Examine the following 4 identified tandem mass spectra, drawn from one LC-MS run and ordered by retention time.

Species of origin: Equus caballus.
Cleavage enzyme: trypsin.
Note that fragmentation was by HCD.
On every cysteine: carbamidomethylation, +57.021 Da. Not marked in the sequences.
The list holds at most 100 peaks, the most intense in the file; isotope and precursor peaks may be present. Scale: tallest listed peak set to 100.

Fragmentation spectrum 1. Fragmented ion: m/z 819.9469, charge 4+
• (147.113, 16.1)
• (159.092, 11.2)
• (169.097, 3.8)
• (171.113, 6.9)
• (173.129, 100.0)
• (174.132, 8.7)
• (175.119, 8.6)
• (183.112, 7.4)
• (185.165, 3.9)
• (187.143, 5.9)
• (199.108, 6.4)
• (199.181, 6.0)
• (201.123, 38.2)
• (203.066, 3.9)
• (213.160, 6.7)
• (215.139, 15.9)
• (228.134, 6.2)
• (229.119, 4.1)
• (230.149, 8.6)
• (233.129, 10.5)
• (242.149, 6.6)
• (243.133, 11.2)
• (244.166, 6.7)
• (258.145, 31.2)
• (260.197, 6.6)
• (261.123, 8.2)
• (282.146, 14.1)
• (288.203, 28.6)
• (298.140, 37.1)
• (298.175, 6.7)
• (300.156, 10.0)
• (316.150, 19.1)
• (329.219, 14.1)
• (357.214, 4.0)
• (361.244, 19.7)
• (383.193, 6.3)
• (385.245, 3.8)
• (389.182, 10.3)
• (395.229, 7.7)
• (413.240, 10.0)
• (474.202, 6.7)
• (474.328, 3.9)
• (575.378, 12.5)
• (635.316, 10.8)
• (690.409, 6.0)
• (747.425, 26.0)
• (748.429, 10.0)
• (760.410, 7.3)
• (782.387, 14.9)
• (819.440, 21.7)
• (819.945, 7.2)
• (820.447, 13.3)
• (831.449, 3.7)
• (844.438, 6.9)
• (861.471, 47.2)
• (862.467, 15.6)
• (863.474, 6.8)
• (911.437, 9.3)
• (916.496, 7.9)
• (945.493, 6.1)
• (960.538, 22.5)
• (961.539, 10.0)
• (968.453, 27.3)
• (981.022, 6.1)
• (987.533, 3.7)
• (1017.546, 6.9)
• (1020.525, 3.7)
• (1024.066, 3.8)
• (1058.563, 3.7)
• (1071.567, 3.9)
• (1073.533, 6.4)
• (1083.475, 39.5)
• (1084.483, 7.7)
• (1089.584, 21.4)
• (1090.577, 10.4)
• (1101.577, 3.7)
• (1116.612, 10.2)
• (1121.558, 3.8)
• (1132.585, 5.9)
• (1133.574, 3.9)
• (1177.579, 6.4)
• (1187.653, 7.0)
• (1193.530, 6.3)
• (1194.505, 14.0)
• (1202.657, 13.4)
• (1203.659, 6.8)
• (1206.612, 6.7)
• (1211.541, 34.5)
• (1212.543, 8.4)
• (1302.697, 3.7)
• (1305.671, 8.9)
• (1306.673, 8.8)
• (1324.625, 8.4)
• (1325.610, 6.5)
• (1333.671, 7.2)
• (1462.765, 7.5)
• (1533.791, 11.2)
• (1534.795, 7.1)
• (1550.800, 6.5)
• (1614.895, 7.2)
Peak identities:
y1	147.113
y2	260.197
y3	361.244
y4	474.328
y5	575.378
y6	690.409
y7	747.425
y8	861.471
y9	960.538
y10	1089.584
y11	1202.657
y15	1614.895
b2	201.123
b3	258.145
b4	357.214
b10	1017.546
b11	1116.612
b12	1187.653
b15	1533.791
b16++	831.449
b19++	981.022
y8-NH3	844.438
y10-H2O	1071.567
b2-H2O	183.112
a2	173.129
a3	230.149
a4	329.219
int IG	171.113
int TI-CO	187.143
int PT	199.108
int TI	215.139
int QV	228.134
int EV	229.119
int IE	243.133
int PTT-H2O	282.146
int PTT	300.156
int PTTI	413.240
a2 isotope	174.132
y7 isotope	748.429
y8 isotope	862.467
y8 2nd isotope	863.474
y9 isotope	961.539
y11 isotope	1203.659
b15 isotope	1534.795
Top hit: SIGVGFATRQVANMTKPTTIIEVNGDTITIK isolated at M+1 (99%)
Neutral mass: 3275.758 Da (M+1 peak)

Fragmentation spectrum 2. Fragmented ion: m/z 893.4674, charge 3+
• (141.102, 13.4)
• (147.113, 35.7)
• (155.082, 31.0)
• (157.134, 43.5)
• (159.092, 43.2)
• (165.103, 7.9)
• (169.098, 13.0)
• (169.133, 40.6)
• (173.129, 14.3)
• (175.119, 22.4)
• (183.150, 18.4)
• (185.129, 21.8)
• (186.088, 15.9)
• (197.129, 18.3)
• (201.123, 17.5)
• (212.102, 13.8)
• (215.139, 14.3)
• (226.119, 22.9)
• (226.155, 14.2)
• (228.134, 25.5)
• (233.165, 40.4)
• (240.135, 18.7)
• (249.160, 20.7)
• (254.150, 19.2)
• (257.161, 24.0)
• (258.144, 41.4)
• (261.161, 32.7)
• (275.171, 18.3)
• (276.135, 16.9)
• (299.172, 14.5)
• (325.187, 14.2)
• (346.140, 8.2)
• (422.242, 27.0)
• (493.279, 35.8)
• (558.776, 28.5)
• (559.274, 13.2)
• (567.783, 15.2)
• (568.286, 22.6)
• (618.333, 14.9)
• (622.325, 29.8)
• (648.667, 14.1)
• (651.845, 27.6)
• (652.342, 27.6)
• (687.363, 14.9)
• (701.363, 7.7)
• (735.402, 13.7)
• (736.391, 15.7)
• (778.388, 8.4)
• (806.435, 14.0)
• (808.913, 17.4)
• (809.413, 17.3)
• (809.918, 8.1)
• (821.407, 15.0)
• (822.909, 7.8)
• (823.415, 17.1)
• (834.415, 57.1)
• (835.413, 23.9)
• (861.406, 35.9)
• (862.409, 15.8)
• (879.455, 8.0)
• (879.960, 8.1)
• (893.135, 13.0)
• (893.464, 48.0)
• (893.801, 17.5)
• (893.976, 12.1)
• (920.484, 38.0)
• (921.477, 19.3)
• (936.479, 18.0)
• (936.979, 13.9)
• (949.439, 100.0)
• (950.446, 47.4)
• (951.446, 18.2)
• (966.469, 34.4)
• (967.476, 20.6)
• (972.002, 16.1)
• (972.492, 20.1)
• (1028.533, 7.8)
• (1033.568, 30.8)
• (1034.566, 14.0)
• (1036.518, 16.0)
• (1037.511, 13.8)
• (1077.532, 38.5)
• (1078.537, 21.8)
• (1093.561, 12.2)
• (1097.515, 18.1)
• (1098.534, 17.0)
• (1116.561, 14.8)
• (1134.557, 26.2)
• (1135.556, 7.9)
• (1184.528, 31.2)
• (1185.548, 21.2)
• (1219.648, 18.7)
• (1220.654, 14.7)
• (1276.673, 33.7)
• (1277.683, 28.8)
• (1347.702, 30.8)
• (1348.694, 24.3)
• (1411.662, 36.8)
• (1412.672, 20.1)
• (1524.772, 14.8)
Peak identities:
y1	147.113
y2	275.171
y3	422.242
y4	493.279
y5	622.325
y6	735.402
y7	806.435
y8	920.484
y9	1033.568
y10	1219.648
y11	1276.673
y12	1347.702
b6	618.333
b8	834.415
b9	949.439
b10	1077.532
b11	1134.557
b11++	567.783
b14++	701.363
b16++	822.909
b17++	879.455
b18++	936.479
b19++	972.002
b20++	1028.533
y2-H2O	257.161
y2-NH3	258.144
b11-H2O	1116.561
b11-H2O++	558.776
a2	249.160
precursor+++	893.135
int GP	155.082
int AL-CO	157.134
int PV-CO	169.133
int AL	185.129
int NA	186.088
int PV	197.129
int IN	228.134
int GPV	254.150
int FQ	276.135
int INA	299.172
int GPVA	325.187
Imm-W	159.092
b11-H2O++ isotope	559.274
b11++ isotope	568.286
b16++ isotope	823.415
b8 isotope	835.413
b17++ isotope	879.960
precursor+++ isotope	893.464
precursor+++ 2nd isotope	893.801
b18++ isotope	936.979
b9 isotope	950.446
b9 2nd isotope	951.446
y9 isotope	1034.566
b10 isotope	1078.537
b11 isotope	1135.556
y10 isotope	1220.654
y11 isotope	1277.683
y12 isotope	1348.694
Top hit: LYGRGATDDKGPVAGWINALEAFQK isolated at M+1 (99%)
Neutral mass: 2677.380 Da (M+1 peak)

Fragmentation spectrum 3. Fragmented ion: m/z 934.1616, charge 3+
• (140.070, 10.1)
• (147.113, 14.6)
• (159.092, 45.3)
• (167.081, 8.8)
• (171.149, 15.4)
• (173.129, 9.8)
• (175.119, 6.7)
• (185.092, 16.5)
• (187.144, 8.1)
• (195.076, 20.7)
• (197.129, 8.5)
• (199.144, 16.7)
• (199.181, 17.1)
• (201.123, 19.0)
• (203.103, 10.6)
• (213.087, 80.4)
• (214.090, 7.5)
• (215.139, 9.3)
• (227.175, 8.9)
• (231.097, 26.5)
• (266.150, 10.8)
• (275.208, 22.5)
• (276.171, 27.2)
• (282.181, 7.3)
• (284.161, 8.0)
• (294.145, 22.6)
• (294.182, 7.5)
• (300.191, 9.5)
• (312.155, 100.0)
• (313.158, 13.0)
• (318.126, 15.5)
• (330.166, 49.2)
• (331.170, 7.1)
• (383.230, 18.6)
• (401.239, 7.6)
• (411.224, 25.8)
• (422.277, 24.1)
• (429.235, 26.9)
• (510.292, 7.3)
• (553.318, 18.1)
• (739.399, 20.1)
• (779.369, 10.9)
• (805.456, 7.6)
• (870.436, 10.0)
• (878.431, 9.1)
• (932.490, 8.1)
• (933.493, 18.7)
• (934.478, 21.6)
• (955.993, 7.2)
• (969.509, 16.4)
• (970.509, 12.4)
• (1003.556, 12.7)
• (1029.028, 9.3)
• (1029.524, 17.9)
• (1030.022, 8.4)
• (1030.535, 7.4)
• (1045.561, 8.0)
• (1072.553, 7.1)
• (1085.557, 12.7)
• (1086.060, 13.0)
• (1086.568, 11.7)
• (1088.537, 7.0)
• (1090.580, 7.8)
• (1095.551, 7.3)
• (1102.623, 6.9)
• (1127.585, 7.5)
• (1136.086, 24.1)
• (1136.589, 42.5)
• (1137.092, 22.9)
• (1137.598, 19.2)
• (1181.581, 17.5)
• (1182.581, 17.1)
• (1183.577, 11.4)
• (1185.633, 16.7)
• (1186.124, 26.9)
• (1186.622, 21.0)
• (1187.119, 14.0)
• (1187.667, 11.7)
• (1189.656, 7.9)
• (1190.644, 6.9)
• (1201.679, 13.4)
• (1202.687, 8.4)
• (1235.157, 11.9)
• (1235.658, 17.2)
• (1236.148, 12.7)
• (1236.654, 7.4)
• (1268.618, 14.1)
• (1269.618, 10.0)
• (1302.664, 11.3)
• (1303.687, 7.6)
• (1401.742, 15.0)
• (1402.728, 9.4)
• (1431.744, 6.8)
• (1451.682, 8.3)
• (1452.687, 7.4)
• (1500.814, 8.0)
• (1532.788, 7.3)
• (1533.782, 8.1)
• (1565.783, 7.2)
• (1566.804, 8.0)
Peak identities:
y1	147.113
y2	275.208
y3	422.277
y4	553.318
y5	739.399
y6	870.436
y7	969.509
y9	1181.581
y10	1268.618
y13	1565.783
y17++	1029.028
y18++	1085.557
y19++	1136.086
y20++	1185.633
y21++	1235.157
b2	231.097
b3	330.166
b4	429.235
y19-NH3++	1127.585
b2-H2O	213.087
b3-H2O	312.155
b4-H2O	411.224
b5-H2O	510.292
a2	203.103
a4	401.239
precursor+++	933.493
int SP-H2O	167.081
int VV-CO	171.149
int TV-CO	173.129
int SP	185.092
int TL-CO	187.144
int TL-H2O	197.129
int VV	199.144
int TV	201.123
int TL	215.139
int VSP-H2O	266.150
int FK	276.171
int TVV-H2O	282.181
int VSP	284.161
int TVV	300.191
int MW	318.126
Imm-W	159.092
b2-H2O isotope	214.090
b3-H2O isotope	313.158
b3 isotope	331.170
y7 isotope	970.509
y17++ isotope	1029.524
y17++ 2nd isotope	1030.022
y18++ isotope	1086.060
y18++ 2nd isotope	1086.568
y19++ isotope	1136.589
y19++ 2nd isotope	1137.092
y19++ 3rd isotope	1137.598
y9 isotope	1182.581
y9 2nd isotope	1183.577
y21++ isotope	1235.658
y10 isotope	1269.618
Top hit: ETVVVTLFSRTPTVSPDVMWMFKK isolated at M+2 (99%)
Neutral mass: 2799.463 Da (M+2 peak)

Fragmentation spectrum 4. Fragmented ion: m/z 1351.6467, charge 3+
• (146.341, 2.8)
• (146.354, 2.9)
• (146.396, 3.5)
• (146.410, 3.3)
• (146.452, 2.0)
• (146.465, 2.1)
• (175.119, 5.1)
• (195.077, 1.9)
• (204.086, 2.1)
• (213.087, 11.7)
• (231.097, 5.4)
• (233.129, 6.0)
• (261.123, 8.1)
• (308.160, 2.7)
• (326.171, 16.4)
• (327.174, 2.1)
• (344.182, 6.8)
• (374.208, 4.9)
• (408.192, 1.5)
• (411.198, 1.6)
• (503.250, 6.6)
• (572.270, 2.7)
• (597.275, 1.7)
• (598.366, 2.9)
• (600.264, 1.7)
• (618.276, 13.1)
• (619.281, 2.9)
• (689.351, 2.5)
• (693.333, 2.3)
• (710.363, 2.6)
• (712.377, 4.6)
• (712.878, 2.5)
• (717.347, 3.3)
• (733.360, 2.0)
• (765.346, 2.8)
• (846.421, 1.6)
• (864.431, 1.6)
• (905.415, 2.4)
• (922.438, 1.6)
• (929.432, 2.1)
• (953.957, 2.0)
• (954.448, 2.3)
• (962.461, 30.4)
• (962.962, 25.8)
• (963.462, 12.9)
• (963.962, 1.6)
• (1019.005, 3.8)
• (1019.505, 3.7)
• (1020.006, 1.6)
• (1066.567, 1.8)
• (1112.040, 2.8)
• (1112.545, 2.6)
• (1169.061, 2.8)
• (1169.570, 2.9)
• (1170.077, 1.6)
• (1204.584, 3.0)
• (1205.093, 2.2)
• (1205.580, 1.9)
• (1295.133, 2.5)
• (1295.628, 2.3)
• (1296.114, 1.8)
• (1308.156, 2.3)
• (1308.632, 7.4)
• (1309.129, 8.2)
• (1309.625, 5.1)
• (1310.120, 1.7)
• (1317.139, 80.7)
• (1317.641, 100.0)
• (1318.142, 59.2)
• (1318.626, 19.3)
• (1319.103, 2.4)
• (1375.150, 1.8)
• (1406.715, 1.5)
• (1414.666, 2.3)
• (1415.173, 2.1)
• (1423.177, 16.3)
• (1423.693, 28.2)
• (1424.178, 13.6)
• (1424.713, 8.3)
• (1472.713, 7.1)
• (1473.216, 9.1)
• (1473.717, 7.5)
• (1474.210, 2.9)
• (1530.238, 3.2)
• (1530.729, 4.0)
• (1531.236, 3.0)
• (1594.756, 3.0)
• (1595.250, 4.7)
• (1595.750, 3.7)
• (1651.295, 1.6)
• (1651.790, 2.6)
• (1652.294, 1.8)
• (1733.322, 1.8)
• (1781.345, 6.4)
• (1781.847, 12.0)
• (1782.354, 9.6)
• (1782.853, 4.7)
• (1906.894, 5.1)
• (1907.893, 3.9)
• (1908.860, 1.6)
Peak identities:
y1	175.119
y5	598.366
y9	1066.567
y12++	712.377
y16++	962.461
y17++	1019.005
y18++	1112.040
y19++	1169.061
y20++	1204.584
y22++	1317.139
y24++	1423.177
y25++	1472.713
y26++	1530.238
y27++	1594.756
y28++	1651.295
y30++	1781.345
b2	231.097
b3	344.182
y12-NH3	1406.715
y15-NH3++	905.415
y16-NH3	1906.894
y16-NH3++	953.957
y22-NH3++	1308.632
y24-NH3++	1414.666
b2-H2O	213.087
b3-H2O	326.171
b6-H2O	733.360
int PY-CO	233.129
int PY	261.123
int PYL	374.208
int FPY	408.192
int PQAN	411.198
int PYLE	503.250
int PQANW	597.275
int PYLED	618.276
int PQANWI	710.363
int PYLEDV	717.347
b3-H2O isotope	327.174
int PYLED isotope	619.281
y12++ isotope	712.878
y16++ isotope	962.962
y16++ 2nd isotope	963.462
y16++ 3rd isotope	963.962
y17++ isotope	1019.505
y17++ 2nd isotope	1020.006
y18++ isotope	1112.545
y19++ isotope	1169.570
y19++ 2nd isotope	1170.077
y20++ isotope	1205.093
y22-NH3++ isotope	1309.129
y22-NH3++ 2nd isotope	1309.625
y22-NH3++ 3rd isotope	1310.120
y22++ isotope	1317.641
y22++ 2nd isotope	1318.142
y24-NH3++ isotope	1415.173
y25++ isotope	1473.216
y25++ 2nd isotope	1473.717
y25++ 3rd isotope	1474.210
y26++ isotope	1530.729
y26++ 2nd isotope	1531.236
y27++ isotope	1595.250
y27++ 2nd isotope	1595.750
y28++ isotope	1651.790
y28++ 2nd isotope	1652.294
y30++ isotope	1781.847
y30++ 2nd isotope	1782.354
y30++ 3rd isotope	1782.853
y16-NH3 isotope	1907.893
Top hit: ETIFPYLEDVPDPQANWIPCQDSNRFGYTPVQVR isolated at M+1 (99%)
Neutral mass: 4051.918 Da (M+1 peak)